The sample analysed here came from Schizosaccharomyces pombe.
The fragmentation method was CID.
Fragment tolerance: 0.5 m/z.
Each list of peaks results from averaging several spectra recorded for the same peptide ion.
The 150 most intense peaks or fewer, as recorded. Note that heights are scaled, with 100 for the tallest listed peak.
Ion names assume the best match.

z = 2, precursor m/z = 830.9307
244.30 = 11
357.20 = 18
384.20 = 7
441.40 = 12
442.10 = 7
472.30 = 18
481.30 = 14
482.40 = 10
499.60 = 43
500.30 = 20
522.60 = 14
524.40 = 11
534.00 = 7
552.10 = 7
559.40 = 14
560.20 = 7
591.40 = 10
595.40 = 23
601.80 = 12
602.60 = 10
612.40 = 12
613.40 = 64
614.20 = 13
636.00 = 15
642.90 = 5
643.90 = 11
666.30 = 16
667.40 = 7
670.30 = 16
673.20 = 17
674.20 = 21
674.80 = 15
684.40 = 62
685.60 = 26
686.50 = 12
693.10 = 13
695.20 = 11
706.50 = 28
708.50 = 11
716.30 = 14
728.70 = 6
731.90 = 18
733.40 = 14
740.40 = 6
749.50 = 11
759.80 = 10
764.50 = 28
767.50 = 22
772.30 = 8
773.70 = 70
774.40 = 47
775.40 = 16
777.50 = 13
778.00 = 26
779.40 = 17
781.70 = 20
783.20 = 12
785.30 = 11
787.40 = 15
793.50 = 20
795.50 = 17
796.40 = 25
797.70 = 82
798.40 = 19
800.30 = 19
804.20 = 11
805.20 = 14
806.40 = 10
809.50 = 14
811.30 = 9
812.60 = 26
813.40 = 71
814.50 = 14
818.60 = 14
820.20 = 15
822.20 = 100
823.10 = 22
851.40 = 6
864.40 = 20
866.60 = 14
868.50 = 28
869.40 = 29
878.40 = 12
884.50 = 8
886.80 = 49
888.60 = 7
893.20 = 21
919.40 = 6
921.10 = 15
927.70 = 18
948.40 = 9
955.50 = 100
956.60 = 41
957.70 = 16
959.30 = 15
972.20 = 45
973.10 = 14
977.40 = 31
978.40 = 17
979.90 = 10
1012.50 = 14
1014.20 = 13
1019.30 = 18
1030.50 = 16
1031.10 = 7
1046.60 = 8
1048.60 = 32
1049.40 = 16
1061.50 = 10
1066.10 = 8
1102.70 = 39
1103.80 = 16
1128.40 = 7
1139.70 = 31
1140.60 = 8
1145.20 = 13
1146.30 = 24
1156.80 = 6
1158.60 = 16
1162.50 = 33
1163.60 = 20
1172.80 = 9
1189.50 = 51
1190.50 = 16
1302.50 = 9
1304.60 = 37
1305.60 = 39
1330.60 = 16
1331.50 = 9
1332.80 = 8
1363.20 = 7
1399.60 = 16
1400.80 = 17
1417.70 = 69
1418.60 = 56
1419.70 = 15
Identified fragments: 613.40 (y6) | 684.40 (y7) | 797.70 (y8) | 868.50 (y9) | 955.50 (y10) | 1102.70 (y11) | 552.10 (y11^2) | 1189.50 (y12) | 1304.60 (y13) | 1417.70 (y14) | 773.70 (y15^2) | 357.20 (b3) | 472.30 (b4) | 559.40 (b5) | 706.50 (b6) | 793.50 (b7) | 864.40 (b8) | 977.40 (b9) | 1048.60 (b10) | 1162.50 (b11) | 1330.60 (b13) | 384.20 (y4-H2O) | 851.40 (y9-NH3) | 1030.50 (b10-H2O) | 244.30 (y2 or b2) | 595.40 (y12^2 or y6-H2O) | 1399.60 (b14-H2O or y14-H2O) | 822.20 (p-H2O^2) | 685.60 (y7+i) | 956.60 (y10+i) | 978.40 (b9+i) | 1049.40 (b10+i) | 1103.80 (y11+i) | 1163.60 (b11+i) | 1190.50 (y12+i) | 1331.50 (b13+i) | 1418.60 (y14+i)
Peptide candidates:
1. DKLDSFSALANPASPK (99%)
Molecular formula: C73H117N19O25; Monoisotopic mass: 1659.8468 Da; Explained intensity: 44%; Taxon: Schizosaccharomyces pombe; Residues whose order the peaks leave open: P12-A13, S14-K16